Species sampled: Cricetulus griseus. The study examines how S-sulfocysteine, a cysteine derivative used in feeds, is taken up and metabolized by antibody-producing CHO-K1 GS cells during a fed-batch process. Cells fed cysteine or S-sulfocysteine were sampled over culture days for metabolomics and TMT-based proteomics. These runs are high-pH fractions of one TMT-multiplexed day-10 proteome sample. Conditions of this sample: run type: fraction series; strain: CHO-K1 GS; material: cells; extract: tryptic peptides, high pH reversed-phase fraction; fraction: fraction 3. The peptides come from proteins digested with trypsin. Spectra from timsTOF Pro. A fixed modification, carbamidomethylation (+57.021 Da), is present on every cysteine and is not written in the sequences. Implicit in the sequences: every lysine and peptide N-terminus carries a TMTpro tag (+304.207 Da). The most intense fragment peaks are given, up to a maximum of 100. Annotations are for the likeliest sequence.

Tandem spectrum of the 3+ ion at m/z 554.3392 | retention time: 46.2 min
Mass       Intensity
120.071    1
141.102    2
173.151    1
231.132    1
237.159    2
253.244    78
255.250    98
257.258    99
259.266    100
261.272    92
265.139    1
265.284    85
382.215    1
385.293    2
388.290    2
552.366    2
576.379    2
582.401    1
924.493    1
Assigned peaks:
y2 552.366
y6 924.493
Ranking:
1. KAEGDTK - 90%
Mods: only the fixed ones
Calculated monoisotopic mass: 1659.9977 Da
Share of listed intensity explained: 0%
Bond coverage: 2 of 6
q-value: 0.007
Observed mass: 1659.996 Da